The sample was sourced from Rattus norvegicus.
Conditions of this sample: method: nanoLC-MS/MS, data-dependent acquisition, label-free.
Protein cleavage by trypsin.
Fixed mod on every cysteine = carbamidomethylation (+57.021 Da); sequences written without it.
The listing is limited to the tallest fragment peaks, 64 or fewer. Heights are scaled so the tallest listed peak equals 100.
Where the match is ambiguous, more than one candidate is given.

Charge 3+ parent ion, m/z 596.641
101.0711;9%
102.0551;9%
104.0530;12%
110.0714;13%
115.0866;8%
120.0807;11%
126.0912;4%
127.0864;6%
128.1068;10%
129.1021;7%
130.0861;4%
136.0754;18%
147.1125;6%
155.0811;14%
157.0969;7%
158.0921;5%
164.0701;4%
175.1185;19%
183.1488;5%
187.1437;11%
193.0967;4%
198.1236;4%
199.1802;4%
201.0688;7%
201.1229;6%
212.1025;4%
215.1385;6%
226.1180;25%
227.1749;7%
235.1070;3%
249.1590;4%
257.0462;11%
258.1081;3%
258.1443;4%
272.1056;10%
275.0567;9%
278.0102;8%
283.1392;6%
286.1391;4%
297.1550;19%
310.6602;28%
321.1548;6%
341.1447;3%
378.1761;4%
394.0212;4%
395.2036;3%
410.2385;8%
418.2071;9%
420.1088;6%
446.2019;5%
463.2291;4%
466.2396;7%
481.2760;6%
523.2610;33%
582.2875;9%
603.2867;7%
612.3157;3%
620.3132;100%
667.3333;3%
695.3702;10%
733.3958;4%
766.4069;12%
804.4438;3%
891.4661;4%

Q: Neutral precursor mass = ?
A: 1786.901 Da, where the mass equals 3 times (m/z − 1.00728).

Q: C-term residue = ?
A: Arginine, i.e. R.

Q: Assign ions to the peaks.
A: 175.1185 y1 +R | 395.2036 y3 +GY | 466.2396 y4 +A | 523.2610 y5 +G | 620.3132 y6 +P | 310.6602 y6(2+) | 733.3958 y7 +I | 891.4661 y9 +SA | 157.0969 b2 +VG | 286.1391 b3 +E | 582.2875 b6 +PQA | 695.3702 b7 +L | 766.4069 b8 +A | 158.0921 y1-NH3 | 321.1548 y2-NH3 | 378.1761 y3-NH3 | 603.2867 y6-NH3 | 129.1021 a2 | 258.1443 a3 | 127.0864 internal-PG-CO | 155.0811 internal-PG | 198.1236 internal-PQ-CO | 226.1180 internal-PQ | 283.1392 internal-PGAG | 297.1550 internal-PQA | 410.2385 internal-PQAL | 446.2019 internal-PGAGY | 481.2760 internal-PQALA | 612.3157 internal-PQALAM | 101.0711 imm Q | 102.0551 imm E | 104.0530 imm M | 136.0754 imm Y

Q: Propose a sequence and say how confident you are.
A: VGEPQALAMSAIPGAGYR 0.99

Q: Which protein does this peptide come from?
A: Alpha-1-macroglobulin (A1m, Q63041), residues 701 to 718; it is shared, with other genes numbering 1.

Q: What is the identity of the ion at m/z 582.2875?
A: It is b6 at m/z 582.2875: the first 6 residues (VGEPQA), charge 1+.

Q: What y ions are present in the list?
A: y1, y3, y4, y5, y6, y7 and y9.

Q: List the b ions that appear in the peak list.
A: b2, b3, b6, b7 and b8.